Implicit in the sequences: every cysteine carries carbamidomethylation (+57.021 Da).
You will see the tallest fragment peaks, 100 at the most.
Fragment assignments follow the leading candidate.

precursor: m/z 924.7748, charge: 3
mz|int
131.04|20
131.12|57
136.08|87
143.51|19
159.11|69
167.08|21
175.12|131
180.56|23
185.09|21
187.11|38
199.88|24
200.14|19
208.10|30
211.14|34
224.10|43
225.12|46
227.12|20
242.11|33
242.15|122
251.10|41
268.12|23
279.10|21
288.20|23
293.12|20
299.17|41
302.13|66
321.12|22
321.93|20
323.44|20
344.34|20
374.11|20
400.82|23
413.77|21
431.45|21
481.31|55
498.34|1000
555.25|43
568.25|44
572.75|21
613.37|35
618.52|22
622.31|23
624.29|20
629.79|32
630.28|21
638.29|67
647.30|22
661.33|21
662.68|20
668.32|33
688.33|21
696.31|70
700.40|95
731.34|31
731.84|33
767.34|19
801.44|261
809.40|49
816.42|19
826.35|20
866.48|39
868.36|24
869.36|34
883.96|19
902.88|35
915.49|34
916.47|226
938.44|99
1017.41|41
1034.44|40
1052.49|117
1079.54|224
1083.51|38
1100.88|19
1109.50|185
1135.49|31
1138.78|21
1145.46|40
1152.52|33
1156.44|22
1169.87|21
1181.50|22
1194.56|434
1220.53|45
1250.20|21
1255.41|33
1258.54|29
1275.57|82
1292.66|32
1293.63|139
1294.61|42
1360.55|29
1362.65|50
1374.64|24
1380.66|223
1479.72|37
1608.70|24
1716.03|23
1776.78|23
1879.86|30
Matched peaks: imm(Y) 136.08 | internal SV-CO 159.11 | internal PS-H2O 167.08 | y1 175.12 | internal PS 185.09 | internal SV 187.11 | internal PL 211.14 | internal GPS-H2O 224.10 | b2-NH3 225.12 | internal GPS 242.11 | b2 242.15 | internal DY-CO 251.10 | internal DY 279.10 | y2 288.20 | b3 299.17 | internal SVD 302.13 | y4-NH3 481.31 | y4 498.34 | b10++ 555.25 | y5 613.37 | b12-H2O++ 638.29 | b12++ 647.30 | a6 668.32 | b6 696.31 | y6 700.40 | b14-H2O++ 731.34 | b14-H2O++ M+1 731.84 | y7 801.44 | b7 809.40 | y8 916.47 | b8 938.44 | b9 1052.49 | y9 1079.54 | b10 1109.50 | y10 1194.56 | b12-H2O 1275.57 | y11 1293.63 | y12-H2O 1362.65 | b13-H2O 1374.64 | y12 1380.66 | y13 1479.72
Sequence: IQGMEHLENGPSVSVDYN[Deamidated]TSDPLIR, probability 0.99
Formula: C118H186N32O43S
Monoisotopic mass: 2771.3072 Da
Backbone bonds with an ion: 19 of 24
Protein match: Tensin-1 (TNS1, Q9HBL0)
Species: Homo sapiens
Measured neutral mass: 2771.303 Da
Order taken from the database: I1-Q2, M4-H6, P11-S12, P22-L23

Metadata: The sample originates from Homo sapiens. Protein digestion was performed with trypsin. The fragments were produced by HCD.